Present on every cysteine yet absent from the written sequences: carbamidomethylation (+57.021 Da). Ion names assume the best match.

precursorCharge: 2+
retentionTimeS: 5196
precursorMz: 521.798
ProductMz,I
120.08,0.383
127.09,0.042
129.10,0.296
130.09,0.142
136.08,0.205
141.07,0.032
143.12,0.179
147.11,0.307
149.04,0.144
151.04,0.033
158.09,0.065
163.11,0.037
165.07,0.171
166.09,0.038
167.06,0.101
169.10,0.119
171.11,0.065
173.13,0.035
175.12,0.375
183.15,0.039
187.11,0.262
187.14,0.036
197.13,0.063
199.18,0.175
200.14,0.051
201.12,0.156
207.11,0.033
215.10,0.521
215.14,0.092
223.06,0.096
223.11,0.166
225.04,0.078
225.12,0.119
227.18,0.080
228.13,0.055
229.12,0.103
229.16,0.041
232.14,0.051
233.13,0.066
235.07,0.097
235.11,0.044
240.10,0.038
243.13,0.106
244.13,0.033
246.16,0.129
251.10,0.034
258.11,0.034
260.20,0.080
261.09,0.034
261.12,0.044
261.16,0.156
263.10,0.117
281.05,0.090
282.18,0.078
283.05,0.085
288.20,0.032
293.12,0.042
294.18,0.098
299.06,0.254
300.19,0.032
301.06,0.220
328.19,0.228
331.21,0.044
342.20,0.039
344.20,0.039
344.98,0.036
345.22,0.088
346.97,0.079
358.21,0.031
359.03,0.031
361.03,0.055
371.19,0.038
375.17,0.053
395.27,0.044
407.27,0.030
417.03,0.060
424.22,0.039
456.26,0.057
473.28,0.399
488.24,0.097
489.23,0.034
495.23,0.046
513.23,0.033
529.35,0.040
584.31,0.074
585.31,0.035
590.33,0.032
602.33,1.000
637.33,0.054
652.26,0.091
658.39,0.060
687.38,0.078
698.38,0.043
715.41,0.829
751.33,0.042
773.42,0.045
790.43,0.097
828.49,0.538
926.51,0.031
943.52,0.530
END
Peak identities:
143.12 internal VA-CO
158.09 y1-NH3
171.11 internal VA
175.12 y1
187.11 a2
199.18 internal LL-CO
200.14 internal QV-CO
201.12 internal DL-CO
215.10 b2
215.14 internal LE-CO
225.12 internal LE-H2O
227.18 internal LL
228.13 internal QV
229.12 internal DL
240.10 internal EQ-H2O
243.13 internal LE
246.16 y2
258.11 internal EQ
300.19 a3
328.19 b3
342.20 internal DLL
345.22 y3
358.21 y6²⁺
371.19 internal LEQ
456.26 y4-NH3
473.28 y4
584.31 y5-H2O
602.33 y5
715.41 y6
828.49 y7
943.52 y8
Candidate peptides: {"VDLLEQVAR": "near certain"}
PTMs: none; Chemical formula: C45H79N13O15; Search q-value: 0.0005; Taxon: Homo sapiens; Neutral mass: 1041.581 Da; Residues whose order the peaks leave open: none

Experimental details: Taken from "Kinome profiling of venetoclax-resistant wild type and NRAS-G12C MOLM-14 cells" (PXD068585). Sample from Homo sapiens. Sample conditions: strain: MOLM-14; material: cells; genotype: NRAS G12C; extract: multiplexed kinase inhibitor bead enrichment. Digestion protease: trypsin. These are HCD spectra acquired on Q Exactive HF.